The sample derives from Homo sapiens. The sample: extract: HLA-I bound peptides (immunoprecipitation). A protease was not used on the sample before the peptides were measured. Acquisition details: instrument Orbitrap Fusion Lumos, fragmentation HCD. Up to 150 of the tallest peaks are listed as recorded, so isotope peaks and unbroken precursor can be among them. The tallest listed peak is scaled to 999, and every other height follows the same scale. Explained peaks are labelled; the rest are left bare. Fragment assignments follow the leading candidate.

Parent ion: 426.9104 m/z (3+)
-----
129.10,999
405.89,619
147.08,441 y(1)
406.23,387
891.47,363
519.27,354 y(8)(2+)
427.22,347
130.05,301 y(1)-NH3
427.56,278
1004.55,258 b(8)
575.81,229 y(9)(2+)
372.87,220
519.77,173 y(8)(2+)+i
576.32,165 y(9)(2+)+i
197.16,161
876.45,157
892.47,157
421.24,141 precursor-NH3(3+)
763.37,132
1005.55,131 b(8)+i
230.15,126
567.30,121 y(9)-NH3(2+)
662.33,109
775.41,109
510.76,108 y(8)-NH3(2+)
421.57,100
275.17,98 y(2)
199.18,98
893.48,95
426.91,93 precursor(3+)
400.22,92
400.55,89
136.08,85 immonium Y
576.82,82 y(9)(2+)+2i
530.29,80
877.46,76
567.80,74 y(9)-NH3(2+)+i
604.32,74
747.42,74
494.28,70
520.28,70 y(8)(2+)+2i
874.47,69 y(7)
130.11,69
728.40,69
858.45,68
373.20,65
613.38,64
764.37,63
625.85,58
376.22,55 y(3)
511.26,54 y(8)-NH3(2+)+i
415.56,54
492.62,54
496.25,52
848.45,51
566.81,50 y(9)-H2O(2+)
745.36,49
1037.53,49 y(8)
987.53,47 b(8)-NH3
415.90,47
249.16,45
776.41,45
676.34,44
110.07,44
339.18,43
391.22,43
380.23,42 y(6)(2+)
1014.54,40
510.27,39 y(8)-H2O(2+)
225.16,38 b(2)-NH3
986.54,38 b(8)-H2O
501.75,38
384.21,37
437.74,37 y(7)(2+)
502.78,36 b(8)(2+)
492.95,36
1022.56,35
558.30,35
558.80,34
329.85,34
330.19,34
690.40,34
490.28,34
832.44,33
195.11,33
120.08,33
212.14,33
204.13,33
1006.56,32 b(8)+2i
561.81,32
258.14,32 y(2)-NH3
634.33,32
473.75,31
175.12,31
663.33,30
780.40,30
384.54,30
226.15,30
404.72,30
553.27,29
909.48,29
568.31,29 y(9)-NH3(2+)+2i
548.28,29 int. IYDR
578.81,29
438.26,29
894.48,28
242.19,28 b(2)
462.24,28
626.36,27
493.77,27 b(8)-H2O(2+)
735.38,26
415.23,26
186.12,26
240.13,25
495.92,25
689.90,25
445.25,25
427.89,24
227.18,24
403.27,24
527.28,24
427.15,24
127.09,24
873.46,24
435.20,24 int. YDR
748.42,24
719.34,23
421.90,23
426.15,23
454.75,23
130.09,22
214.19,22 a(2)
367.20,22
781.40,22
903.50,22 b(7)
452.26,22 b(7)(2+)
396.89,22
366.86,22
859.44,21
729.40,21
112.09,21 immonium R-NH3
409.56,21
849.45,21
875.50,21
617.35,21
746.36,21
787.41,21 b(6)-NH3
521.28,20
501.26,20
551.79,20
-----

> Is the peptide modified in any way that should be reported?
Modifications to report: none.

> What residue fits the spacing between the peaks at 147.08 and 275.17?
gap=128.09; residue=lysine (K); residue mass=128.09

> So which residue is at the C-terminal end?
Glutamine (Q).

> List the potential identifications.
* KIYDRQVTKQ, probability 0.99